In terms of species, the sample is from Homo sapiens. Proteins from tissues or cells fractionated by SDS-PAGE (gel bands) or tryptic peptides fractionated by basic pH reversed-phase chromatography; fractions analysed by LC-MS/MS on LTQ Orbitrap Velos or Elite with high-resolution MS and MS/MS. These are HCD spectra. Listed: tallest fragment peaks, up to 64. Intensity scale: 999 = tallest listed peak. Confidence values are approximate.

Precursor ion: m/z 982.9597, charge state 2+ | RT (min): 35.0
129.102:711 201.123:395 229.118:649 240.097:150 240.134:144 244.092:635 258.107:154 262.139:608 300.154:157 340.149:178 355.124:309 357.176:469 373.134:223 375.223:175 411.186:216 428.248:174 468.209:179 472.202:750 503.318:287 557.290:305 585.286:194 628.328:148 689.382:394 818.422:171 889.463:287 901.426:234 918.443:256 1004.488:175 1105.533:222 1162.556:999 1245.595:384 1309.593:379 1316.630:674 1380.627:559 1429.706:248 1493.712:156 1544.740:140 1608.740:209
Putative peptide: VEQDLAM[+15.9949]GTDAEGEKIKD
ID confidence: 0.99
Alternatives: none
Mods: oxidation on M7
Molecular formula: C80H133N21O34S
Calculated monoisotopic mass: 1963.9045 Da
Error: +0.2 ppm
Protein's organism: Homo sapiens
Fragment matches: 201.123: a2, 229.118: b2, 240.097: internal-EQ-H2O, 244.092: internal-QD, 258.107: internal-EQ, 262.139: y2, 300.154: internal-DLA, 340.149: b3-NH3, 355.124: internal-EQD-H2O, 357.176: b3, 373.134: internal-EQD, 375.223: y3, 428.248: internal-GEKI, 472.202: b4, 503.318: y4, 557.290: a5, 585.286: b5, 689.382: y6, 818.422: y7, 889.463: y8, 1004.488: y9, 1105.533: y10, 1162.556: y11, 1245.595: y12-CH4SO, 1309.593: y12, 1316.630: y13-CH4SO, 1380.627: y13, 1429.706: y14-CH4SO, 1493.712: y14, 1544.740: y15-CH4SO, 1608.740: y15